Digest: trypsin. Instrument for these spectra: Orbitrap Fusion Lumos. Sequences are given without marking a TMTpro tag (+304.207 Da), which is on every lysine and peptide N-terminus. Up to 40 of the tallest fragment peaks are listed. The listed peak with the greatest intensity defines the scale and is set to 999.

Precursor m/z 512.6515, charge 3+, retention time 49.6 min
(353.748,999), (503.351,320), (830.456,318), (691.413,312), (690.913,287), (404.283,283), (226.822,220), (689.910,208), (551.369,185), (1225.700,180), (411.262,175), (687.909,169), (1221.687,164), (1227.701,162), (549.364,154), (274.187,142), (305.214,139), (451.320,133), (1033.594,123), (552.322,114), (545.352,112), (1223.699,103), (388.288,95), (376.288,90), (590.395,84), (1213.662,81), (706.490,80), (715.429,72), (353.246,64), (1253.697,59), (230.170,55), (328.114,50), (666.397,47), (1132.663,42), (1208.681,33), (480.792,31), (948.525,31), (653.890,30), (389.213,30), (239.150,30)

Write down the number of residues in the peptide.
8 residues long.

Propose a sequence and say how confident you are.
VVPDDVRK (almost certain)

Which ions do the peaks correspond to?
353.748 [y3²⁺], 503.351 [b2], 830.456 [b5], 404.283 [b1], 411.262 [y4²⁺], 305.214 [tag ion], 451.320 [y1], 1033.594 [y6], 376.288 [a1], 590.395 [y2-NH3], 706.490 [y3], 715.429 [b4], 328.114 [PDD internal], 1132.663 [y7]

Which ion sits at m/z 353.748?
Peak at m/z 353.748, assigned y3²⁺: the last 3 residues (VRK), charge 2+.